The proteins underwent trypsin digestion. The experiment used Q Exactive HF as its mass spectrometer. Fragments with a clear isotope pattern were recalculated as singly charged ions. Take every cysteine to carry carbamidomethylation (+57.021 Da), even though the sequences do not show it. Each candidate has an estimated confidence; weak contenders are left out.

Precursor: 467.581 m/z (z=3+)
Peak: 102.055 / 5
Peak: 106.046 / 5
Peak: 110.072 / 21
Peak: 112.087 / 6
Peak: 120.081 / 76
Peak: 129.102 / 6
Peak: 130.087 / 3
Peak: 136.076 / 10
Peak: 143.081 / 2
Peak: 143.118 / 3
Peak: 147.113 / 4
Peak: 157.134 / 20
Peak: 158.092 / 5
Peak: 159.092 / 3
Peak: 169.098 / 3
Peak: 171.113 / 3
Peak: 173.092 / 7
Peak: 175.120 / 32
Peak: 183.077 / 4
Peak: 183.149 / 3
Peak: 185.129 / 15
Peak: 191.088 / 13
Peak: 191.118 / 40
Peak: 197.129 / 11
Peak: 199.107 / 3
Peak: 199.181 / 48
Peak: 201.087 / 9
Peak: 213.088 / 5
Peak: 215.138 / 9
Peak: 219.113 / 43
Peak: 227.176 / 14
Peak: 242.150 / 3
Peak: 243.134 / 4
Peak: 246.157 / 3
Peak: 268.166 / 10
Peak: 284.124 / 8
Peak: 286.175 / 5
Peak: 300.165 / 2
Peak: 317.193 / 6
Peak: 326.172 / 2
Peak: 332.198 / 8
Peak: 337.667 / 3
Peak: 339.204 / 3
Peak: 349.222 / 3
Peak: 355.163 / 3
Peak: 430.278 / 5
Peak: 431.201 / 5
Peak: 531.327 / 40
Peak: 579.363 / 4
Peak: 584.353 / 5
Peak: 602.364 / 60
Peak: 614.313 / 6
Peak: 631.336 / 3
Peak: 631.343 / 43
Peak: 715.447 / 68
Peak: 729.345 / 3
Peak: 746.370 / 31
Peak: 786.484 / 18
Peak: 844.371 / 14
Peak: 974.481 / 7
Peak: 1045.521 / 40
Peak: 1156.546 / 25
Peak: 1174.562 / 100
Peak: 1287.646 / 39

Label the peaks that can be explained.
y1+ +R = 175.120, y4+ +WNR = 631.343, y5+ +D = 746.370, y6++ +D = 431.201, y7+ +I = 974.481, y8+ +A = 1045.521, y9+ +E = 1174.562, y10+ +L = 1287.646, b2+ +LL = 227.176, y1-NH3+ = 158.092, y4-NH3+ = 614.313, y5-NH3+ = 729.345, y6-NH3+ = 844.371, y9-H2O+ = 1156.546, a2+ = 199.181, AI-CO internal = 157.134, EA-CO internal = 173.092, EA-H2O internal = 183.077, AI internal = 185.129, EA internal = 201.087, LE-CO internal = 215.138, LE internal = 243.134, imm E = 102.055, imm R-NH3 = 112.087, imm W = 159.092

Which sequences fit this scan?
LLEAIDDWNRR (firm, 99%)